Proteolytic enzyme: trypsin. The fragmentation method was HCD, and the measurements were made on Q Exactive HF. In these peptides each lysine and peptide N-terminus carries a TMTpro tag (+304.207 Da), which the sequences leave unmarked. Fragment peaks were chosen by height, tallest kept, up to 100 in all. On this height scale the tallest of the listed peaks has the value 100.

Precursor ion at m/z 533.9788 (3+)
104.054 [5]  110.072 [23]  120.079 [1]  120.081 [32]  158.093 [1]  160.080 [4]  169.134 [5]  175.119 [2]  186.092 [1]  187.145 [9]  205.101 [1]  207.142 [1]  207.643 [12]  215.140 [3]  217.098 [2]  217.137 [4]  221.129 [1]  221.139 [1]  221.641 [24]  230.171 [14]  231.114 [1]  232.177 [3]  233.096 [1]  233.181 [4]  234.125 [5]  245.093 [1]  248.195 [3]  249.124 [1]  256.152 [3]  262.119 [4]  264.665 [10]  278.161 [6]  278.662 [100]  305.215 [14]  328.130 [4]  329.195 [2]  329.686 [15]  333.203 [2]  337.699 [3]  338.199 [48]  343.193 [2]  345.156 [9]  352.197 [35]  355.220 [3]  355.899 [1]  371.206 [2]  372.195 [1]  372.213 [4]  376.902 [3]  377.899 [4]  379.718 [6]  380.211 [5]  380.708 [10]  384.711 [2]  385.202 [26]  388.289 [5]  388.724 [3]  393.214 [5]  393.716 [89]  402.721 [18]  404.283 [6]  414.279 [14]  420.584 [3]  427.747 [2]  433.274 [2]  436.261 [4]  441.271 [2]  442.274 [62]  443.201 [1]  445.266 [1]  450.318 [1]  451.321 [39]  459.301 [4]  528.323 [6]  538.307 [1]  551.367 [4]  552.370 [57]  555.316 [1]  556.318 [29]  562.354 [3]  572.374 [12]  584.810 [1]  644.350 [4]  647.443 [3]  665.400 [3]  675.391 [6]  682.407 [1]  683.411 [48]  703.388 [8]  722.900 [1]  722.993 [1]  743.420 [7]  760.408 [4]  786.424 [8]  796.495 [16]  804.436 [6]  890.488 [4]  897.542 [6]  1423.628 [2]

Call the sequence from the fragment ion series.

The precursor appears at m/z 533.9788 with charge 3+; its neutral mass is 1598.915 Da.

y series, C-terminal residue first, counted from water plus a proton (19.018):
y1 451.321: +432.303 = K(+304.21)
y2 552.370: +101.049 = T
y3 683.411: +131.041 = M
y4 796.495: +113.084 = L/I
y5 897.542: +101.047 = T
What remains between the final y ion and the whole peptide (MH+)? 702.38 = a gap (residues unknown)

In the b series, reading runs from the N-terminus and begins at a proton (1.007):
b1 442.274: +441.267 = H with the terminal +304.21
b2 556.318: +114.044 = N
b3 703.388: +147.070 = F
b4 804.436: +101.048 = T

The peptide comes out as HNFTIMTK, calculated mass 1598.910 Da. Note that the steps do not separate L from I.

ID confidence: 0.99
Fragment matches: y1 (451.321) | y2 (552.370) | y3 (683.411) | y4 (796.495) | y5 (897.542) | b1 (442.274) | b1++ (221.641) | b2 (556.318) | b2++ (278.662) | b3 (703.388) | b3++ (352.197) | b4 (804.436) | b4++ (402.721) | y3-H2O (665.400) | y3-H2O++ (333.203) | b2-H2O (538.307) | b3-H2O++ (343.193) | b4-H2O (786.424) | b4-H2O++ (393.716) | a1 (414.279) | a2 (528.323) | a3 (675.391) | int TI-CO (187.145) | int MT-CO (205.101) | int TI (215.140) | int FT-CO (221.129) | int FT-H2O (231.114) | int MT (233.096) | int NF-CO (234.125) | int FT (249.124) | int NF (262.119) | immonium M (104.054) | immonium H (110.072) | immonium F (120.081) | whole tag (305.215)